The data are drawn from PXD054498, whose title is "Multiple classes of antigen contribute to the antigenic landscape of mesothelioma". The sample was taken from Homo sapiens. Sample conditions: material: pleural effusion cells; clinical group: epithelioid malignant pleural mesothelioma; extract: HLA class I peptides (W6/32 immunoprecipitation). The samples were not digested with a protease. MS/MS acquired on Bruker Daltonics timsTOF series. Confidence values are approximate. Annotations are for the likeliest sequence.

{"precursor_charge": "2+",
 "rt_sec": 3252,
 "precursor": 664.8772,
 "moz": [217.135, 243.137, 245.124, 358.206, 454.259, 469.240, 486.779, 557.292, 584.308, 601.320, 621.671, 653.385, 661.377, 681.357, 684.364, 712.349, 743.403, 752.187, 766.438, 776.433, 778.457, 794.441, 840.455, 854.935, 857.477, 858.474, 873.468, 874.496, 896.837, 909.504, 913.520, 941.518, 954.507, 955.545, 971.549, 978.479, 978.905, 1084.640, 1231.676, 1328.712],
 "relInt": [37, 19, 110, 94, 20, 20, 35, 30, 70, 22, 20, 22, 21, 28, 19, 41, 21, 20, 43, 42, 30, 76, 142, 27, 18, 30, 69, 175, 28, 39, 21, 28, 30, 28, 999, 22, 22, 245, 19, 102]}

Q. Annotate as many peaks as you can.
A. 874.50 -> y7 | 971.55 -> y8 +P | 1084.64 -> y9 +L | 1231.68 -> y10 +F | 245.12 -> b2 +PF | 358.21 -> b3 +L | 681.36 -> b6 +PPE | 794.44 -> b7 +I | 941.52 -> b8 +F | 857.48 -> y7-NH3 | 954.51 -> y8-NH3 | 776.43 -> b7-H2O | 217.14 -> a2 | 766.44 -> a7 | 913.52 -> a8 | 243.14 -> internal-EI | 584.31 -> internal-PPEIF | 743.40 -> internal-PEIFQK

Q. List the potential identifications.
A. PFLPPEIFQKL [secure]

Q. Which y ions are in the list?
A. y7, y8, y9 and y10.

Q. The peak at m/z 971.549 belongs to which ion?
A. m/z 971.549 represents y8, namely the last 8 residues (PPEIFQKL), charge 1+.

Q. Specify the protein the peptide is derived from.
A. VPS9 domain-containing protein 1 (VPS9D1, Q9Y2B5), residues 124 to 134.

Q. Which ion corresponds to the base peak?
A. m/z 971.549 is identified as y8, representing the last 8 residues (PPEIFQKL), charge 1+.